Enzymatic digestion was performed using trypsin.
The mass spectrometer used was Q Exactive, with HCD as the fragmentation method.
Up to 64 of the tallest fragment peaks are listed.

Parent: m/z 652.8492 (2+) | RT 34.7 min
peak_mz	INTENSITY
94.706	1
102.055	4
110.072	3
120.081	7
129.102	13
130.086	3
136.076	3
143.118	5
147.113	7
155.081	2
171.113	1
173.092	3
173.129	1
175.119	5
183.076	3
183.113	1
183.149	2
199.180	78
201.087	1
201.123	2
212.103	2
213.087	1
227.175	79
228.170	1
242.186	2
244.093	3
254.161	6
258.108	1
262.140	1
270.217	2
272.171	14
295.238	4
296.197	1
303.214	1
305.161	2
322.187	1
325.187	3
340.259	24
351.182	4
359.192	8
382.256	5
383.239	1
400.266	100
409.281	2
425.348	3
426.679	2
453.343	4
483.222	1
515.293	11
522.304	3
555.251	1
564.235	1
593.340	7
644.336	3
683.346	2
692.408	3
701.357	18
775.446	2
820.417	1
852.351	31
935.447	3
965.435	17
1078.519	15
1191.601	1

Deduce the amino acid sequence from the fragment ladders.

The precursor m/z of 652.8492 at charge 2+ translates to a neutral mass of 1303.684 Da.

y ions: C-terminus first, starting mass water plus a proton (19.018):
y1 147.113: +128.095 = K
y2 303.214: +156.101 = R
y3 400.266: +97.052 = P
y4 515.293: +115.027 = D
y5 644.336: +129.043 = E
y6 701.357: +57.021 = G
y7 852.351: +150.994 = C(+47.98)
y8 965.435: +113.084 = L/I
y9 1078.519: +113.084 = L/I
y10 1191.601: +113.082 = L/I
MH+ - last y ion: 113.09 = L/I

b-ion ladder, read starting at the N-terminus, from a single proton (1.007):
b2 227.175: +226.168 = tentatively L/I + L/I
b3 340.259: +113.084 = L/I
b4 453.343: +113.084 = L/I

The peptide comes out as LLLIC(triox)GEDPRK, calculated mass 1303.681 Da. The steps do not tell L from I, so the letters chosen there are not shown by the ladders.

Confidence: 90%
Labelled peaks: 102.055 -> imm(E), 129.102 -> y_1-H2O, 130.086 -> y_1-NH3, 147.113 -> y_1, 199.180 -> a_2, 213.087 -> int. DP, 227.175 -> b_2, 254.161 -> int. PR, 303.214 -> y_2, 340.259 -> b_3, 351.182 -> y_6²⁺, 382.256 -> y_3-H2O, 383.239 -> y_3-NH3, 400.266 -> y_3, 425.348 -> a_4, 426.679 -> y_7²⁺, 453.343 -> b_4, 483.222 -> y_8²⁺, 515.293 -> y_4, 644.336 -> y_5, 683.346 -> y_6-H2O, 701.357 -> y_6, 852.351 -> y_7, 965.435 -> y_8, 1078.519 -> y_9, 1191.601 -> y_10